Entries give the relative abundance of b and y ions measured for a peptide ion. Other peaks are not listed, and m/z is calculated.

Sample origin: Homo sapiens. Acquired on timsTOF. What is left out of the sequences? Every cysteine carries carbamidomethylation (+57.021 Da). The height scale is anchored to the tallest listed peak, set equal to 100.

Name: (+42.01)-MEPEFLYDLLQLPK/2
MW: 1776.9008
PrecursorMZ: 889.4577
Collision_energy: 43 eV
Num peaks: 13
244.166 41 y2
357.250 100 y3
485.308 36 y4
529.196 27 b4
598.392 39 y5
676.265 54 b5
711.476 28 y6
789.349 18 b6
826.503 27 y7
989.567 71 y8
1102.651 30 y9
1249.719 46 y10
1475.814 40 y12

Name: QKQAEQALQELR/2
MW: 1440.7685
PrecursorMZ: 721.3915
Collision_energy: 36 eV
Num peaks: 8
385.219 94 b3
456.257 79 b4
585.299 92 b5
658.388 88 y5
784.395 67 b7
986.527 61 y8
1057.564 100 y9
1267.664 81 b11

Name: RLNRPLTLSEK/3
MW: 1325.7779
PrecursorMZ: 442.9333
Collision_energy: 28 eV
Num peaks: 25
270.192 5 b2
270.672 19 b4^2+
276.155 9 y2
289.163 17 y5^2+
319.198 18 b5^2+
363.187 7 y3
375.740 20 b6^2+
384.235 16 b3
394.232 10 y7^2+
426.264 23 b7^2+
472.282 39 y8^2+
476.271 17 y4
482.806 46 b8^2+
526.322 78 b9^2+
529.304 14 y9^2+
540.336 22 b4
577.319 28 y5
585.846 17 y10^2+
590.844 100 b10^2+
690.403 14 y6
787.456 13 y7
851.521 10 b7
964.605 10 b8
1051.637 7 b9
1057.600 7 y9

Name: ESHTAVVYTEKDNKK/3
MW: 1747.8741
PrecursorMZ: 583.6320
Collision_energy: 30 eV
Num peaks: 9
275.208 70 y2
354.141 37 b3
389.251 100 y3
455.188 78 b4
625.294 37 b6
698.378 74 y12^2+
724.362 40 b7
862.463 33 y7
1294.700 60 y11

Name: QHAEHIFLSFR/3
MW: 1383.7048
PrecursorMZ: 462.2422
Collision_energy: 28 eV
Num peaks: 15
302.135 15 b5^2+
322.187 16 y2
409.219 17 y3
466.204 20 b4
522.303 17 y4
524.782 19 y8^2+
560.301 17 y9^2+
603.263 12 b5
628.830 17 y10^2+
669.372 100 y5
716.347 9 b6
782.456 15 y6
919.515 8 y7
1048.557 12 y8
1119.595 12 y9

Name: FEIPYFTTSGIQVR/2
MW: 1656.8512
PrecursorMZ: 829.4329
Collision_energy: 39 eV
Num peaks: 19
274.187 50 y2
277.118 100 b2
390.202 52 b3
402.246 33 y3
487.255 21 b4
515.330 24 y4
572.352 41 y5
650.318 22 b5
659.383 58 y6
760.431 25 y7
797.387 33 b6
861.479 30 y8
898.435 25 b7
999.482 43 b8
1008.547 48 y9
1086.514 35 b9
1171.611 27 y10
1268.663 39 y11
1381.747 12 y12